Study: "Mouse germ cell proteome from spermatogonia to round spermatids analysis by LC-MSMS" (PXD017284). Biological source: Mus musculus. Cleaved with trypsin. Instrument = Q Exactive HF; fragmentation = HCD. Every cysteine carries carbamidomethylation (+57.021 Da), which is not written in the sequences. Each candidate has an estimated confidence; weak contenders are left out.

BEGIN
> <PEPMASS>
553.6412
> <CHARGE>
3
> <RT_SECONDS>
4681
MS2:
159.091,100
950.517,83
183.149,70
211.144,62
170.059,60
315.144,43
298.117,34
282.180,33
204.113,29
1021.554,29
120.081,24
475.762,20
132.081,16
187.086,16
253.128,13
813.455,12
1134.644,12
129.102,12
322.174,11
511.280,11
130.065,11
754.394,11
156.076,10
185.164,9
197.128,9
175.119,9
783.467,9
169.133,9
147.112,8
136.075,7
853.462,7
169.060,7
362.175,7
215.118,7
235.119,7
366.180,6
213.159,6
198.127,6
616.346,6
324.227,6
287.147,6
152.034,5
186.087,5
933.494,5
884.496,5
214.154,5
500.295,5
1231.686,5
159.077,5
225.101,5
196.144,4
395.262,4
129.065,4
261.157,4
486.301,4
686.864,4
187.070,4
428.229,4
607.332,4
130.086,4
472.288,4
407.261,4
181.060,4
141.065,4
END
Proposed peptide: WQLPLAPVFRPTPH, 99%
Modified residues: none | Chemical formula: C81H119N21O17 | Precursor mass error: -4.5 ppm | Intensity explained: 66% | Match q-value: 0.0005 | Protein match: Folylpolyglutamate synthase, mitochondrial (Fpgs, P48760) | Organism: Mus musculus | Peptide ends: one end was not made by the enzyme | Stretches of unproven order: W1-Q2, R10-T12
Fragment ions:
  120.08 Imm-F
  156.08 y1
  159.09 Imm-W
  169.13 int. PV-CO
  183.15 int. LP-CO
  197.13 int. PV
  211.14 int. LP
  235.12 y2-H2O
  253.13 y2
  282.18 int. PLA
  287.15 a2
  298.12 b2-NH3
  315.14 b2
  324.23 int. LPL
  395.26 int. LPLA
  428.23 b3
  475.76 y8++
  500.30 int. PVFR
  511.28 y9++
  607.33 y5
  616.35 y11++
  754.39 y6
  853.46 y7
  933.49 y8-NH3
  950.52 y8
  1021.55 y9
  1134.64 y10
  1231.69 y11